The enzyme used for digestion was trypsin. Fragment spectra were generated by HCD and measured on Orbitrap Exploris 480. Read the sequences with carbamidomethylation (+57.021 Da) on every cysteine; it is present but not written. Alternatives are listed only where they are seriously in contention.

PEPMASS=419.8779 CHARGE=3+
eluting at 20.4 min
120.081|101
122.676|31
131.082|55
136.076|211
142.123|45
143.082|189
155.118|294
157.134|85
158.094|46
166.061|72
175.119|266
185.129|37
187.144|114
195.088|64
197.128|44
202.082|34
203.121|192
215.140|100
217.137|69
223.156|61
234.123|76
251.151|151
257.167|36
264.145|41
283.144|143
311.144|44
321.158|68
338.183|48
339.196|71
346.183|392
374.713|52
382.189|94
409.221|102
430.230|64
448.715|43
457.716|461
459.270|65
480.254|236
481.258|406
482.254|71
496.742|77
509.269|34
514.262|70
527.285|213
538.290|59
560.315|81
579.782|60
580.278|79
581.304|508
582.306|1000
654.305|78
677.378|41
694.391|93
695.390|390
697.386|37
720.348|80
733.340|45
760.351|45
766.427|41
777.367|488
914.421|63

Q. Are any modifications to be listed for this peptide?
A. None to report.

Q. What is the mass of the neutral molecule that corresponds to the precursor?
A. Taking the proton mass 1.00728 off the m/z and then multiplying by 3 gives 1256.612 Da.

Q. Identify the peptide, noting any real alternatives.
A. VMLHGCTIGNR (0.99)

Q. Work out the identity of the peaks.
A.
mz,ion
175.119,y1
346.183,y3
459.270,y4
560.315,y5
720.348,y6
777.367,y7
914.421,y8
457.716,y8^2
514.262,y9^2
579.782,y10^2
481.258,b4
158.094,y1-NH3
760.351,y7-NH3
448.715,y8-H2O^2
203.121,a2
382.189,int(MLH)
580.278,y10^2 M+1